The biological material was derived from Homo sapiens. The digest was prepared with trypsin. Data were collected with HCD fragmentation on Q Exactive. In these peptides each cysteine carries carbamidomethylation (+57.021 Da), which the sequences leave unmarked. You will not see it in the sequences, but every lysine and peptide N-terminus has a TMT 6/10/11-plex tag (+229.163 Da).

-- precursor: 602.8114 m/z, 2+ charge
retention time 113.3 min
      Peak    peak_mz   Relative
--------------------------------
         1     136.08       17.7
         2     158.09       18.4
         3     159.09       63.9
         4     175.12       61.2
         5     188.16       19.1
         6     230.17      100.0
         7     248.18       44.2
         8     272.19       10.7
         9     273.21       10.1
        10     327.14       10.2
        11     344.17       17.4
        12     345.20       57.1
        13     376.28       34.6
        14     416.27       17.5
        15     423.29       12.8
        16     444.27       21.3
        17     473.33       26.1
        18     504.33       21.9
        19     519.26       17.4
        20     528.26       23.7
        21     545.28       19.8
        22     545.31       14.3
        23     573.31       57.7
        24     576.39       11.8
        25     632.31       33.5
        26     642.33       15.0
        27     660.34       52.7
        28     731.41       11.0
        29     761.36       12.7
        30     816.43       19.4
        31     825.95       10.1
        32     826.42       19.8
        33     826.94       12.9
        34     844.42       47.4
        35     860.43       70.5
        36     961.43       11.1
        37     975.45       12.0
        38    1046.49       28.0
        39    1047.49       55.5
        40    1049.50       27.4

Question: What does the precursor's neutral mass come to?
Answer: The m/z less the proton mass (1.00728), all multiplied by 2, is 1203.608 Da.

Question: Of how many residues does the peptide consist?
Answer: Length: 8 residues.

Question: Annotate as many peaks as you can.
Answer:
  175.12 y(1)
  545.28 y(4)
  632.31 y(5)
  761.36 y(6)
  860.43 y(7)
  345.20 b(1)
  444.27 b(2)
  573.31 b(3)
  660.34 b(4)
  844.42 b(6)
  158.09 y(1)-17
  344.17 y(2)-17
  528.26 y(4)-17
  642.33 b(4)-18
  826.42 b(6)-18
  416.27 a(2)
  545.31 a(3)
  816.43 a(6)
  159.09 imm W
  230.17 cleaved tag

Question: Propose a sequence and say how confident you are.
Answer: DVESPSWR
Assignment confidence: 99%

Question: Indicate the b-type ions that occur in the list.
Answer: b1, b2, b3, b4 and b6.

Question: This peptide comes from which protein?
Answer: Unconventional myosin-Ic (MYO1C, O00159), residues 405 to 412.